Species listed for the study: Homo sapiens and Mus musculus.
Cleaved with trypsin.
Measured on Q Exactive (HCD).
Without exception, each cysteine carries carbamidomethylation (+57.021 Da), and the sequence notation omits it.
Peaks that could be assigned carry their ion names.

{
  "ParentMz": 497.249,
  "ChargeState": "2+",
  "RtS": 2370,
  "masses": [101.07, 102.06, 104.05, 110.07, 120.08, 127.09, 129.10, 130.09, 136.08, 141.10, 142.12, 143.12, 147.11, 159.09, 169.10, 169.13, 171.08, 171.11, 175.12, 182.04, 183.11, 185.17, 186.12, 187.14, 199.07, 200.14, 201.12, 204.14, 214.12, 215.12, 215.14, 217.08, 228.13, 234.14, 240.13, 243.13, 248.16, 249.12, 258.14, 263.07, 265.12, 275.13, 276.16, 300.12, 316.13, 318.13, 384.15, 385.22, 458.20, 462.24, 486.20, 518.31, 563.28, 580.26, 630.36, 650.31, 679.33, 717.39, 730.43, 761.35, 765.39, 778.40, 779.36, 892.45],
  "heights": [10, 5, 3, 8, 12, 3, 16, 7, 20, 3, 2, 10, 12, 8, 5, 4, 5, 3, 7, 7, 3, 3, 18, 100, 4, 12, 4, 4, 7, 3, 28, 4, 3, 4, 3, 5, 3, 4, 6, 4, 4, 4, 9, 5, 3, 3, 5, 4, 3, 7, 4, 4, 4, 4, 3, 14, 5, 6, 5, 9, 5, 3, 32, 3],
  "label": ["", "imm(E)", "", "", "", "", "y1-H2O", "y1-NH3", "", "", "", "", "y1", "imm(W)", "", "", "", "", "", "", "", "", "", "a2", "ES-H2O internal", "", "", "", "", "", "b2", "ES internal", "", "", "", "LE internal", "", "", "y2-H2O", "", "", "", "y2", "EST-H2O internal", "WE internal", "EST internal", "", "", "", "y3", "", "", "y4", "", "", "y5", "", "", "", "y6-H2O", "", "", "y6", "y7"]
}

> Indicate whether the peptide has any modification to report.
No modifications to list.

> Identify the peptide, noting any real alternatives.
TLESTWEK (confidence 99%)

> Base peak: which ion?
That peak, m/z 187.14, is a2: the first 2 residues (TL), charge 1+, minus CO.

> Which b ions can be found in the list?
b2.

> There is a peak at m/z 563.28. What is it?
That peak, m/z 563.28, is y4: the last 4 residues (TWEK), charge 1+.